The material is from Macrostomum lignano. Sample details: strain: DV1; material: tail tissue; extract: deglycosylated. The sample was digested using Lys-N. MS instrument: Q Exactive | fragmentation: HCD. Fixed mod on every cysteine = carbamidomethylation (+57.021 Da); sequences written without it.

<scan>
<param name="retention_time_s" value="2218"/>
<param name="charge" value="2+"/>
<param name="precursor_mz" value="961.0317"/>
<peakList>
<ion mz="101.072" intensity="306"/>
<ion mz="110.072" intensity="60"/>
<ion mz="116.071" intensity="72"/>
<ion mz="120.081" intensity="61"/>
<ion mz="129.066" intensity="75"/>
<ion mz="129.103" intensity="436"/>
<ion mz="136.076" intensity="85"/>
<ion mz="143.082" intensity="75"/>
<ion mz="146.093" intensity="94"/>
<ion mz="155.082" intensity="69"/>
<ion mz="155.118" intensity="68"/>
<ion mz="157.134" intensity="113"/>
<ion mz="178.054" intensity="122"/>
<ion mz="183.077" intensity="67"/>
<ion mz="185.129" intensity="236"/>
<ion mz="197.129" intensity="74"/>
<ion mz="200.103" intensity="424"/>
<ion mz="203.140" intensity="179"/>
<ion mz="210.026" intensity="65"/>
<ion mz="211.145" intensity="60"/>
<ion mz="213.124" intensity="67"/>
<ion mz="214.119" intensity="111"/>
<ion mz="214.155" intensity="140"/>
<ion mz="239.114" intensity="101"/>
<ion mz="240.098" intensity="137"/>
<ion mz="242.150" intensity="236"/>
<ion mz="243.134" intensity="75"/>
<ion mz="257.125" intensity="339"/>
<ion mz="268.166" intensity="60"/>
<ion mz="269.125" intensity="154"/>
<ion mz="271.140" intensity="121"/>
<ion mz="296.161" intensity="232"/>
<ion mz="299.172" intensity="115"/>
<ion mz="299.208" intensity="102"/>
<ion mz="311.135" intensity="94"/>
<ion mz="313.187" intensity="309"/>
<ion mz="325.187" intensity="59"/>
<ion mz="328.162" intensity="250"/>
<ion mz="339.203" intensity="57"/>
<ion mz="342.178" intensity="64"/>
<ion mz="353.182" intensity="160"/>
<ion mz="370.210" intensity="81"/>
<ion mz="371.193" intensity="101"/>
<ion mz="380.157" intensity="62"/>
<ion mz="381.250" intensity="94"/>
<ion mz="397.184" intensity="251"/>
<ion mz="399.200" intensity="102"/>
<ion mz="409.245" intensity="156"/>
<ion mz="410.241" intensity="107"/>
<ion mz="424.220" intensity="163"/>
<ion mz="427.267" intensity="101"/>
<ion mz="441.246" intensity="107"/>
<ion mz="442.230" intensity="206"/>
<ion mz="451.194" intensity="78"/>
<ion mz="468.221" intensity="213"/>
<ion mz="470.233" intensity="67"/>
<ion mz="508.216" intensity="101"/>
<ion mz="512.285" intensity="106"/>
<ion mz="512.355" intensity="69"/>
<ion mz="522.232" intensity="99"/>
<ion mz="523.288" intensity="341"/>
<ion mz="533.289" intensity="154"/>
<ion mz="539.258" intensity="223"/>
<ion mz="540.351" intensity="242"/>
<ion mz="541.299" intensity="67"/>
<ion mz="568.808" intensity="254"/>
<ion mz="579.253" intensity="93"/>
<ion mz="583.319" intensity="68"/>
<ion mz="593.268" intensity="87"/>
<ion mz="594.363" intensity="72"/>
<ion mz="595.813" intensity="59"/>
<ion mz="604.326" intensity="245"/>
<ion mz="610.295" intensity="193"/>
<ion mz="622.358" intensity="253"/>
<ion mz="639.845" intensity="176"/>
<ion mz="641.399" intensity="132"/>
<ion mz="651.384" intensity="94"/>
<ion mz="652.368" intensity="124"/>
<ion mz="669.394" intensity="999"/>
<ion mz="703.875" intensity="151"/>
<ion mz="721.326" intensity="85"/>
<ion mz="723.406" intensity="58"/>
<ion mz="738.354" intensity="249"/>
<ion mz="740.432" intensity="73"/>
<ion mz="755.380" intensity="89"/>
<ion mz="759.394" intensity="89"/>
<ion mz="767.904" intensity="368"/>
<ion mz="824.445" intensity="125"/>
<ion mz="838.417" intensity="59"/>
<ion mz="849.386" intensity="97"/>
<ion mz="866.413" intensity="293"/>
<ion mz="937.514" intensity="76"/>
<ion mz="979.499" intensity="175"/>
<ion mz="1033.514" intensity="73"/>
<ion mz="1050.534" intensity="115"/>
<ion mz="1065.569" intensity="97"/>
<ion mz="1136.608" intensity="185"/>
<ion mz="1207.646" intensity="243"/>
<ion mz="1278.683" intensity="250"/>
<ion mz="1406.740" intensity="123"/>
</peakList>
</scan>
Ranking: {"KVAQLEPGNQAAAQQIALA": "99%"}
Mods: none; Formula: C83H141N25O27; Theoretical neutral mass: 1920.0429 Da; Precursor mass error: +3.1 ppm; Share of listed intensity explained: 53%; Bonds covered: 13 of 18; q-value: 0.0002; Order not fixed by the main ion series: K1-A3, P7-N9, L18-A19
Peak identities:
imm(Q) 101.072
y2-18 185.129
y2 203.140
b2-17 211.145
internal AAA 214.119
internal PGN 269.125
internal QAA 271.140
internal VAQ 299.172
b3 299.208
internal AQL 313.187
internal AQQ 328.162
internal QAAA 342.178
internal QLE-18 353.182
internal QQI 370.210
internal QLE 371.193
internal PGNQ 397.184
internal AAQQ 399.200
b4-17 410.241
b4 427.267
internal AQQI 441.246
internal AQLE 442.230
internal PGNQA 468.221
a5 512.355
b10^2+ 533.289
internal PGNQAA 539.258
b5 540.351
b11^2+ 568.808
b12-17^2+ 595.813
b12^2+ 604.326
b13^2+ 639.845
a6 641.399
b6-18 651.384
b6-17 652.368
b6 669.394
b14^2+ 703.875
b15-17^2+ 759.394
b15^2+ 767.904
b16^2+ 824.445
b9 937.514
b10 1065.569
b11 1136.608
b12 1207.646
b13 1278.683
b14 1406.740